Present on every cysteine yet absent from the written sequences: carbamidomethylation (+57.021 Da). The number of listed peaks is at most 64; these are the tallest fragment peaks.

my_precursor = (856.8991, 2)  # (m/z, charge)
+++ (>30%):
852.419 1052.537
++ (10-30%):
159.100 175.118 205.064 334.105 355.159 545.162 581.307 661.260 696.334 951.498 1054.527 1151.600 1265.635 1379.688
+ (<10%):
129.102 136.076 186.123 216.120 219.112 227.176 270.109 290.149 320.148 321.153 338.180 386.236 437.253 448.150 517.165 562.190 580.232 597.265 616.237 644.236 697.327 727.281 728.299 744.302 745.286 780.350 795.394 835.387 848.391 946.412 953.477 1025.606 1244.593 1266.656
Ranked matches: {"M(+15.99)GENNVTVGVDGSVYR": "99%"}
Modifications: oxidation on M1; Elemental formula: C70H113N21O27S; Theoretical neutral mass: 1711.7835 Da; Error: +0.1 ppm; Share of listed intensity explained: 80%; Bonds covered: 13 of 15; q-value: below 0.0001; Measured neutral mass: 1711.784 Da; Order taken from the database: M1-G2, G12-S13
Fragment annotation: immonium Y at 136.08, y1 at 175.12, b2 at 205.06, b3-CH4SO at 270.11, y2-NH3 at 321.15, b3 at 334.11, y2 at 338.18, y3 at 437.25, b4 at 448.15, b5-NH3 at 545.16, b5 at 562.19, y5 at 581.31, b6-CH4SO at 597.27, b6-NH3 at 644.24, b6 at 661.26, y6 at 696.33, b7-H2O at 744.30, b7-NH3 at 745.29, y7 at 795.39, y8-NH3 at 835.39, parent-NH3^2 at 848.39, y8 at 852.42, y9 at 951.50, y10 at 1052.54, y11 at 1151.60, y12 at 1265.64, y13 at 1379.69

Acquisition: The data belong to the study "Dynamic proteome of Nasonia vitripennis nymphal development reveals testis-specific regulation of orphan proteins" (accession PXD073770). The specimen is from Nasonia vitripennis. The proteins were cleaved with trypsin. Run on Q Exactive HF.